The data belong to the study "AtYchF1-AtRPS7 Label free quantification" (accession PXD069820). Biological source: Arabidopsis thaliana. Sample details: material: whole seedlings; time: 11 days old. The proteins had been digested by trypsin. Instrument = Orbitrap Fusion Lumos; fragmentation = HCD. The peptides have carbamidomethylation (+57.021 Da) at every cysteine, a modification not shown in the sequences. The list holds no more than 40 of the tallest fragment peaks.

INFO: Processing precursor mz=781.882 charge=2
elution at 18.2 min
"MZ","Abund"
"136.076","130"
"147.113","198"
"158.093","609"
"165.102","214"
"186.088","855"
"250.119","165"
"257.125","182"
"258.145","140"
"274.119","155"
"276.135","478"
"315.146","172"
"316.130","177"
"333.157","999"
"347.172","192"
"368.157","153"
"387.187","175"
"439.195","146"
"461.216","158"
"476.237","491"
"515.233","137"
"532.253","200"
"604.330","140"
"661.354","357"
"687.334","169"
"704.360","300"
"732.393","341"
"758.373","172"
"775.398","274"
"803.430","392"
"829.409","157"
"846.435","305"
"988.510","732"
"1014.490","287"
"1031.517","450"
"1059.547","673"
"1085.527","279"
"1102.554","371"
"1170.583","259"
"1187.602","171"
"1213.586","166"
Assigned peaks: y1 at 147.113 | y4 at 476.237 | y6 at 704.360 | y7 at 775.398 | y8 at 846.435 | y10 at 1031.517 | y11 at 1102.554 | b2 at 186.088 | b3 at 333.157 | b4 at 461.216 | b5 at 532.253 | y2-H2O at 258.145 | y3-H2O at 387.187 | y6-NH3 at 687.334 | y7-NH3 at 758.373 | y8-NH3 at 829.409 | y10-NH3 at 1014.490 | y11-NH3 at 1085.527 | y12-NH3 at 1213.586 | b3-H2O at 315.146 | b3-NH3 at 316.130 | a2 at 158.093 | internal QAG at 257.125 | internal FQ at 276.135 | internal AFQ at 347.172
Best candidate: NAFQAGQAAGK[Carbamyl]AEEK
Reliability: 0.80
Observed mass: 1561.749 Da